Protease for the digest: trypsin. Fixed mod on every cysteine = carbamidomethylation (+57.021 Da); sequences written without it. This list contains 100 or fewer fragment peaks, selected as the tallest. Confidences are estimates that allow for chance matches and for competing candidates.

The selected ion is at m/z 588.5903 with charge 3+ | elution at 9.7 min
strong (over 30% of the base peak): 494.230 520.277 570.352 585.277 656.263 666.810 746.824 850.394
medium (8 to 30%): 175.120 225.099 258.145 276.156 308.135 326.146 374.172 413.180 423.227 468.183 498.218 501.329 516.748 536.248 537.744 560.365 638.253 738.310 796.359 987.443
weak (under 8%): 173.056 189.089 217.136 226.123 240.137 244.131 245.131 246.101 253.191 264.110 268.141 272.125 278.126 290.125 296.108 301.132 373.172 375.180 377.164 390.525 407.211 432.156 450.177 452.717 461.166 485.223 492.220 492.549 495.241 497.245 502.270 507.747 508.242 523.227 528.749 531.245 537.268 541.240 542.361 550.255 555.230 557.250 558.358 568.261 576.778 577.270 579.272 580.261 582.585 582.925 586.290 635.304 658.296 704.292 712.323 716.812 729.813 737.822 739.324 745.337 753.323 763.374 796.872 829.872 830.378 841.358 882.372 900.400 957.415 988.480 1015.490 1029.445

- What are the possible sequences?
  - DGVCYHQRPDETMR (99%)

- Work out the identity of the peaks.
  y1+ (175.12), y3+ (407.21), y4+ (536.25), y5++ (326.15), y7++ (452.72), y8++ (516.75), y9++ (585.28), y10++ (666.81), y11++ (746.82), y11+++ (498.22), y12++ (796.36), y12+++ (531.25), b2+ (173.06), b3+ (272.13), b4+ (432.16), b9++ (557.25), b12++ (729.81), y8-H2O++ (507.75), y8-NH3++ (508.24), y10-NH3++ (658.30), y11-H2O++ (737.82), y11-NH3++ (738.31), a3+ (244.13), p-H2O+++ (582.59), p-NH3+++ (582.93), QRPD internal (497.25)